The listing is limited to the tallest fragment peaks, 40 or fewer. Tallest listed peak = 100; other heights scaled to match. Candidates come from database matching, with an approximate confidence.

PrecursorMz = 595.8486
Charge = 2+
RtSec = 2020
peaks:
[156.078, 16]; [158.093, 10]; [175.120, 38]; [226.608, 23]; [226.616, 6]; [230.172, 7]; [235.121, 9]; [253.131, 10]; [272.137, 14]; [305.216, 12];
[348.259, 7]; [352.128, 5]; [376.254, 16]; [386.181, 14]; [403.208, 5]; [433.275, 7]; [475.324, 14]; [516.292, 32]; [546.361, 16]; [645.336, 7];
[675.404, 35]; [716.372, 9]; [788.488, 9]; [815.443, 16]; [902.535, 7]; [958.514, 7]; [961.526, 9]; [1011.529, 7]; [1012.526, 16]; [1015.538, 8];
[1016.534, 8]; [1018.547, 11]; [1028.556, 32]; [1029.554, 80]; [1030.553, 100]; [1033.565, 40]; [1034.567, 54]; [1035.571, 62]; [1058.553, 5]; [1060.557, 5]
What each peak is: 158.093 = y1-17, 175.120 = y1, 272.137 = y2-17, 305.216 = tag ion, 348.259 = a1, 376.254 = b1, 386.181 = y3-17, 403.208 = y3, 475.324 = b2, 516.292 = y4, 546.361 = b3, 645.336 = y5, 675.404 = b4, 716.372 = y6, 788.488 = b5, 815.443 = y7, 902.535 = b6
ID: [+304.2071]-AVAELNNR [99%]
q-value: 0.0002
Species: Mus musculus

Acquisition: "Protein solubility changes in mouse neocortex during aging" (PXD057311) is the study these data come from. Sample: Mus musculus. Sample conditions: run type: fraction series; material: neocortex; fraction: basic pH fraction 54. Proteins were subjected to digestion with trypsin. Instrument: Orbitrap Exploris 480; fragmentation: HCD.